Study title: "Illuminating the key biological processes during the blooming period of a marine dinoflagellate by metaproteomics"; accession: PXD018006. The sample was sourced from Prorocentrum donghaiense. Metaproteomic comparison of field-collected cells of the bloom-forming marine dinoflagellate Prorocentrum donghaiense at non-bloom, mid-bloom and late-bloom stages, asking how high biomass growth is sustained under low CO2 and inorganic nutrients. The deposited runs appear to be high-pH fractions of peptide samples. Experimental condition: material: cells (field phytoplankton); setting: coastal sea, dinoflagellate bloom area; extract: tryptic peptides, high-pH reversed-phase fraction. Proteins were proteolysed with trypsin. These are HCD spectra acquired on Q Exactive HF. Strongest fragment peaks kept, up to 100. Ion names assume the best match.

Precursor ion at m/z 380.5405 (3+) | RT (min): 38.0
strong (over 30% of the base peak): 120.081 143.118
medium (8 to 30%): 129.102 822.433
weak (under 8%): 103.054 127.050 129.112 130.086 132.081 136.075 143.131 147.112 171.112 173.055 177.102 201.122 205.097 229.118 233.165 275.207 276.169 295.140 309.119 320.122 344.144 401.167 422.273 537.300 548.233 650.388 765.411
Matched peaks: y1 = 147.112; y2 = 275.207; y3 = 422.273; y4 = 537.300; y5 = 650.388; y6 = 765.411; y7 = 822.433; b2 = 171.112; y1-H2O = 129.102; y1-NH3 = 130.086; a2 = 143.118; internal GD = 173.055; internal FG-CO = 177.102; internal DL-CO = 201.122; internal FG = 205.097; internal DL = 229.118; internal FK = 276.169; internal FGD = 320.122; internal DLD = 344.144; internal GDLD = 401.167; immonium F = 120.081
Assignment: GLFGDLDFKK (near certain, 99%)
PTMs: none
Calculated mass: 1138.6023 Da
Matched intensity: 92%
Source protein: threonine synthase (PCOR1329_LOCUS73761, A0ABN9X9D0)
Order not shown by the fragments: G1-L2